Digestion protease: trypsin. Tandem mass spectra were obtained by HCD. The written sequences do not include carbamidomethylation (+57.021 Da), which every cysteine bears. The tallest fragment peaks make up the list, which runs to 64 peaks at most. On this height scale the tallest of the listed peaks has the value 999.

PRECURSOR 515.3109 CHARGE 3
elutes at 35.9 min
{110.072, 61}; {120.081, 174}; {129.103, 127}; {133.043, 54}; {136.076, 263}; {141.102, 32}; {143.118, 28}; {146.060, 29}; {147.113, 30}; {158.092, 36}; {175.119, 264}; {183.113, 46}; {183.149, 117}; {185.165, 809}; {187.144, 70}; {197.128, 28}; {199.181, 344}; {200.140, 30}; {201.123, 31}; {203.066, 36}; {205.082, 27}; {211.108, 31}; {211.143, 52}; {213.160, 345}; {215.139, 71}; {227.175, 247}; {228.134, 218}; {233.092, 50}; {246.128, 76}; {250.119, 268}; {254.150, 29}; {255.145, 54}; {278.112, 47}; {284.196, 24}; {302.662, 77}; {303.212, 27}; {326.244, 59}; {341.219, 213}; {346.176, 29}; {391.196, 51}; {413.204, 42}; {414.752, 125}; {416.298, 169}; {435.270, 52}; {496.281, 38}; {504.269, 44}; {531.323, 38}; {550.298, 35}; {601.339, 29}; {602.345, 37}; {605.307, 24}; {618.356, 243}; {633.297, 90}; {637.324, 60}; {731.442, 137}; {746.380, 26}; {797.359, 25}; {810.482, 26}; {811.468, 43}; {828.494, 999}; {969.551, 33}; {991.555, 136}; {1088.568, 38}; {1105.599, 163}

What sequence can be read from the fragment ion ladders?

Precursor (3+) at m/z 515.3109: neutral mass 1542.911 Da.

y ladder as read from the C-terminus, with water plus a proton (19.018) as the base:
y1 175.119: +156.101 = R
y2 303.212: +128.093 = K
y3 416.298: +113.086 = L/I
y4 531.323: +115.025 = D
y5 618.356: +87.033 = S
y6 731.442: +113.086 = L/I
y7 828.494: +97.052 = P
y8 991.555: +163.061 = Y
y9 1105.599: +114.044 = N
From the last y ion up to MH+: 438.32 = an unresolved gap

b ladder (N-terminus first), start = proton (1.007):
b2 213.160: +212.153 = a mass that would fit L/I + V
b3 326.244: +113.084 = L/I

b 326.244 plus y 1105.599 differs from the neutral mass plus two protons by 113.08 = L/I

That gives (212.153 Da)LLNYPLSDLKR; these steps do not settle the rest. Any L could be I.

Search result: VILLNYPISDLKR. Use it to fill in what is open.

VI accounts for the 212.153 gap (calc. 212.152).
Calculated mass 1542.913 Da; observed 1542.911 Da.

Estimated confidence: 99%
Assigned peaks:
| m/z | ion |
|---|---|
| 136.076 | immonium Y |
| 158.092 | y_1-NH3 |
| 175.119 | y_1 |
| 183.113 | int(IS-H2O) |
| 183.149 | int(PI-CO) |
| 185.165 | a_2 |
| 199.181 | int(IL-CO) |
| 200.140 | y_3-NH3²⁺ |
| 201.123 | int(IS) |
| 203.066 | int(SD) |
| 211.143 | int(PI) |
| 213.160 | b_2 |
| 227.175 | int(IL) |
| 228.134 | int(LN) |
| 250.119 | int(NY-CO) |
| 278.112 | int(NY) |
| 303.212 | y_2 |
| 326.244 | b_3 |
| 341.219 | int(LLN) |
| 391.196 | int(LNY) |
| 413.204 | int(PISD) |
| 414.752 | y_7²⁺ |
| 416.298 | y_3 |
| 496.281 | y_8²⁺ |
| 531.323 | y_4 |
| 618.356 | y_5 |
| 731.442 | y_6 |
| 810.482 | y_7-H2O |
| 811.468 | y_7-NH3 |
| 828.494 | y_7 |
| 991.555 | y_8 |
| 1088.568 | y_9-NH3 |
| 1105.599 | y_9 |